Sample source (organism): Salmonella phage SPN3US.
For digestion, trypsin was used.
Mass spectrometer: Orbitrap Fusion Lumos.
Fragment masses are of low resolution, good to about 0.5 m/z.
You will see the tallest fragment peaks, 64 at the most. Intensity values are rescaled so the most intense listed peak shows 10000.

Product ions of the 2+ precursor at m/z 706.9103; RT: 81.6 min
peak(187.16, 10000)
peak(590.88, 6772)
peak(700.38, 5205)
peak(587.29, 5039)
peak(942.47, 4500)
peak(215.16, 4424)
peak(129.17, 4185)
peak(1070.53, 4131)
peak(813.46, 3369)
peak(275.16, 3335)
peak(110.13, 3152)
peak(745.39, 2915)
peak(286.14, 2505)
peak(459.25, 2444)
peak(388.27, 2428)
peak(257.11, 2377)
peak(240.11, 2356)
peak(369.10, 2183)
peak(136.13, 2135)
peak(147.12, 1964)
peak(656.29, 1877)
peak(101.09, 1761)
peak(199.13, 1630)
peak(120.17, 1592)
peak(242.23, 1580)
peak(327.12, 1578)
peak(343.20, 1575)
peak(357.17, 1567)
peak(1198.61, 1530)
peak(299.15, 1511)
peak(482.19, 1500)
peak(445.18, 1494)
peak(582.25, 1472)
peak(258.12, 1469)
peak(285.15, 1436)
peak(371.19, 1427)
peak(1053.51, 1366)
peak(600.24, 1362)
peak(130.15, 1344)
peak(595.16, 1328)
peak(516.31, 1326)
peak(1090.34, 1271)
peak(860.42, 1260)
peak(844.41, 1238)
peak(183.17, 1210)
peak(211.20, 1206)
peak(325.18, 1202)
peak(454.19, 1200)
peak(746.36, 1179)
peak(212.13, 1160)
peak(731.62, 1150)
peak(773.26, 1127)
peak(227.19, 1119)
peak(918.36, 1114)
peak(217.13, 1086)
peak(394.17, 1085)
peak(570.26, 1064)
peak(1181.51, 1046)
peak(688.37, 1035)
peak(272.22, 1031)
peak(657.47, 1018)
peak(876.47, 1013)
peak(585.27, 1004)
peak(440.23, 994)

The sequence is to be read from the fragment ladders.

Precursor m/z = 706.9103, charge = 2+, neutral mass = 1411.806 Da.

The y series is read from the C-terminus and starts from water plus a proton (19.018):
y1 147.12: +128.10 = K/Q
y(n) 275.16: +128.04 = a mass that would fit K/Q, or A + G
y(n) 388.27: +113.11 = L/I
y(n) 459.25: +70.98 = A
y(n) 587.29: +128.04 = K/Q
y(n) 700.38: +113.09 = L/I
y(n) 813.46: +113.08 = L/I
y(n) 942.47: +129.01 = E
y(n) 1070.53: +128.06 = K/Q
y(n) 1198.61: +128.08 = K/Q
What remains between the final y ion and the whole peptide (MH+)? 214.20 = a mass that would fit D + V, or L/I + T

b ladder, starting at 1.007 for a proton, read from the N-terminus:
b2 215.16: +214.15 = a mass that would fit D + V, or L/I + T
b3 343.20: +128.04 = K/Q
b5 600.24: +257.04 = a mass that would fit A + W, or C(+57.02) + P, or E + K/Q, or R + T

Partial sequence: {214.15}(K/Q)(K/Q)ELL(K/Q)AL{128.04}(K/Q). Read L as L or I.

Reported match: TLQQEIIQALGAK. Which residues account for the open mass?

214.15 Da is TL, whose residues add up to 214.132.
128.04 Da is GA, whose residues add up to 128.059.
The peptide's calculated mass is 1411.803 Da.

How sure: 99%
What each peak is: y1+ = 147.12, y3+ = 275.16, y4+ = 388.27, y5+ = 459.25, y6+ = 587.29, y7+ = 700.38, y8+ = 813.46, y9+ = 942.47, y10+ = 1070.53, y11+ = 1198.61, b2+ = 215.16, b3+ = 343.20, b5+ = 600.24, y3-H2O+ = 257.11, y4-NH3+ = 371.19, y6-NH3+ = 570.26, y10-NH3+ = 1053.51, y11-H2O++ = 590.88, b3-H2O+ = 325.18, b4-NH3+ = 454.19, b5-H2O+ = 582.25, a2+ = 187.16, y1-H2O+ or y3-H2O++ = 129.17